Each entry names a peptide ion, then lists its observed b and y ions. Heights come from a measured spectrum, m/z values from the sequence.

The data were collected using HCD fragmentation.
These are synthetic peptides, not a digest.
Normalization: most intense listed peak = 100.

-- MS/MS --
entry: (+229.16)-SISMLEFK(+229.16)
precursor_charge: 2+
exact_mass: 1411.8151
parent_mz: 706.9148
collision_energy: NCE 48
Peak m/z | relative abundance % | Ion
---: | ---: | ---:
317.202 | 100 | b1
517.318 | 67 | b3
430.286 | 36 | b2
648.359 | 20 | b4
376.276 | 17 | y1
523.344 | 11 | y2
761.443 | 5 | b5
652.387 | 3 | y3
765.471 | 2 | y4
890.485 | 2 | b6

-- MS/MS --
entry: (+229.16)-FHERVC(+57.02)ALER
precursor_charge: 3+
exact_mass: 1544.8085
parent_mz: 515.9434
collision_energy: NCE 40
Peak m/z | relative abundance % | Ion
---: | ---: | ---:
175.119 | 100 | y1
514.298 | 18 | b2
747.382 | 18 | y6
648.313 | 17 | y5
377.239 | 16 | b1
400.224 | 12 | b4²⁺
529.774 | 12 | b6²⁺
488.283 | 11 | y4
565.292 | 9 | b7²⁺
686.356 | 9 | b9²⁺
585.296 | 8 | y9²⁺
643.340 | 8 | b3
621.834 | 7 | b8²⁺
257.652 | 6 | b2²⁺
417.246 | 5 | y3
452.245 | 5 | y7²⁺
304.162 | 3 | y2

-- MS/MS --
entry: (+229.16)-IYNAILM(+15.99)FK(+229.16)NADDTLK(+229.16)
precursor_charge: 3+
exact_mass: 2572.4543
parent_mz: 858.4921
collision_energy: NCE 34
Peak m/z | relative abundance % | Ion
---: | ---: | ---:
343.254 | 100 | b1
590.407 | 82 | y3
705.434 | 62 | y4
376.276 | 58 | y1
691.398 | 38 | b4
804.482 | 36 | b5
506.318 | 29 | b2
755.438 | 27 | y9²⁺
620.361 | 26 | b3
992.534 | 23 | b13²⁺
917.566 | 22 | b6
681.903 | 20 | y8²⁺
820.461 | 19 | y5
935.021 | 18 | b12²⁺
1116.111 | 18 | y15²⁺
1005.541 | 17 | y7
784.967 | 15 | b9²⁺
489.360 | 14 | y2
885.497 | 14 | y11²⁺
891.498 | 13 | y6
828.955 | 12 | y10²⁺
841.989 | 10 | b10²⁺
1034.579 | 8 | y14²⁺
977.558 | 7 | y13²⁺
942.039 | 6 | y12²⁺
877.507 | 5 | b11²⁺
1064.601 | 4 | b7
1099.600 | 4 | b15²⁺
1043.058 | 3 | b14²⁺

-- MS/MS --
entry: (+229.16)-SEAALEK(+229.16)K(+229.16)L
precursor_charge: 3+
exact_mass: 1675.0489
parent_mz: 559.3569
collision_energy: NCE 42
Peak m/z | relative abundance % | Ion
---: | ---: | ---:
588.319 | 100 | b4
446.245 | 94 | b2
517.282 | 77 | b3
317.202 | 63 | b1
423.812 | 56 | y3²⁺
489.360 | 53 | y2
830.446 | 51 | b6
701.403 | 50 | b5
615.913 | 44 | y7²⁺
680.434 | 38 | y8²⁺
580.394 | 35 | y6²⁺
594.355 | 24 | b7²⁺
544.876 | 23 | y5²⁺
488.334 | 19 | y4²⁺
846.618 | 13 | y3
975.660 | 13 | y4
1088.744 | 7 | y5
1159.781 | 6 | y6
1187.704 | 3 | b7

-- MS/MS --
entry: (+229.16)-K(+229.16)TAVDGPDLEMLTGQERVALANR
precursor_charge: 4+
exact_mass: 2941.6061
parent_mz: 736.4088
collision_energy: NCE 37
Peak m/z | relative abundance % | Ion
---: | ---: | ---:
487.308 | 100 | b5²⁺
621.858 | 52 | b8²⁺
985.510 | 43 | y18²⁺
742.922 | 39 | b10²⁺
175.119 | 31 | y1
380.260 | 29 | b3²⁺
850.959 | 26 | y15²⁺
729.896 | 23 | y13²⁺
515.818 | 16 | b6²⁺
429.794 | 14 | b4²⁺
808.442 | 13 | b11²⁺
678.400 | 12 | b9²⁺
794.417 | 12 | y14²⁺
923.505 | 11 | b22³⁺
664.376 | 10 | y12²⁺
294.218 | 9 | b1²⁺
643.389 | 9 | y6
908.473 | 9 | y16²⁺
544.320 | 7 | y5
344.742 | 6 | b2²⁺
824.117 | 6 | b19³⁺
915.508 | 6 | b13²⁺
956.999 | 6 | y17²⁺
1043.023 | 6 | y19²⁺
973.608 | 5 | b5
400.248 | 4 | y7²⁺
1178.600 | 4 | y22²⁺
557.310 | 3 | y10²⁺
587.428 | 3 | b1
360.199 | 2 | y3

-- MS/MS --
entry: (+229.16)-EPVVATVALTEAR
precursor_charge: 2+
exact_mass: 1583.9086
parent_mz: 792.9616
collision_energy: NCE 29
Peak m/z | relative abundance % | Ion
---: | ---: | ---:
359.213 | 100 | b1
1226.710 | 55 | y12
246.156 | 24 | y2
931.521 | 10 | y9
654.402 | 9 | b4
555.334 | 8 | b3
175.119 | 7 | y1
1030.589 | 7 | y10
725.440 | 5 | b5
860.484 | 5 | y8
1339.767 | 5 | b11
660.367 | 4 | y6
826.487 | 4 | b6
925.556 | 4 | b7
996.593 | 4 | b8
759.436 | 3 | y7
456.266 | 2 | b2
613.859 | 2 | y12²⁺
1109.677 | 2 | b9
1210.724 | 2 | b10
476.246 | 1 | y4
589.330 | 1 | y5
1129.658 | 1 | y11
1410.804 | 1 | b12

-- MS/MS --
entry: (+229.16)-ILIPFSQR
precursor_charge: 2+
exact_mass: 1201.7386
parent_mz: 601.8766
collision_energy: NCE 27
Peak m/z | relative abundance % | Ion
---: | ---: | ---:
569.422 | 100 | b3
343.254 | 64 | b1
634.331 | 63 | y5
860.499 | 54 | y7
175.119 | 42 | y1
456.338 | 40 | b2
747.415 | 18 | y6
813.544 | 13 | b5
1028.634 | 13 | b7
900.576 | 10 | b6
390.210 | 3 | y3

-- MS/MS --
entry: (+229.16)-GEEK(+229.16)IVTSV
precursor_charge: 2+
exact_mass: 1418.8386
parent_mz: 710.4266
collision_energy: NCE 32
Peak m/z | relative abundance % | Ion
---: | ---: | ---:
557.847 | 100 | b6²⁺
608.371 | 68 | b7²⁺
508.313 | 45 | b5²⁺
651.887 | 41 | b8²⁺
451.771 | 16 | b4²⁺
416.234 | 7 | b2
545.277 | 7 | b3
875.576 | 6 | y6
205.118 | 4 | y2
1015.619 | 4 | b5
1114.687 | 4 | b6
306.166 | 3 | y3
902.535 | 3 | b4
1004.619 | 3 | y7
287.192 | 2 | b1
1133.661 | 2 | y8
1215.735 | 1 | b7

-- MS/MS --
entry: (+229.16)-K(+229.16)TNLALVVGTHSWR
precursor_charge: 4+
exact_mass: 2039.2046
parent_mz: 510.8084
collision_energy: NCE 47
Peak m/z | relative abundance % | Ion
---: | ---: | ---:
493.824 | 100 | b5²⁺
401.763 | 71 | b3²⁺
458.305 | 66 | b4²⁺
550.366 | 31 | b6²⁺
448.230 | 20 | y3
175.119 | 14 | y1
743.358 | 11 | y6
293.148 | 7 | y4²⁺
585.289 | 7 | y4
361.198 | 5 | y2
842.427 | 5 | y7
344.742 | 4 | b2²⁺
599.900 | 4 | b7²⁺
986.640 | 3 | b5
294.218 | 2 | b1²⁺
686.337 | 2 | y5
802.519 | 2 | b3
915.603 | 2 | b4
343.672 | 1 | y5²⁺
587.428 | 1 | b1

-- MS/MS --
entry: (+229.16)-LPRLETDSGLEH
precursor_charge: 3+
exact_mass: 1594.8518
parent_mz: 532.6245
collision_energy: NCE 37
Peak m/z | relative abundance % | Ion
---: | ---: | ---:
156.077 | 100 | y1
599.835 | 51 | b9²⁺
720.898 | 39 | b11²⁺
527.808 | 35 | b7²⁺
656.377 | 33 | b10²⁺
343.254 | 13 | b1
1198.663 | 12 | b9
285.119 | 7 | y2
571.324 | 7 | b8²⁺
419.771 | 5 | b5²⁺
298.708 | 4 | b3²⁺
542.257 | 4 | y5
1054.609 | 3 | b7
1311.747 | 3 | b10
470.295 | 2 | b6²⁺
627.310 | 2 | y11²⁺
758.332 | 2 | y7
455.225 | 1 | y4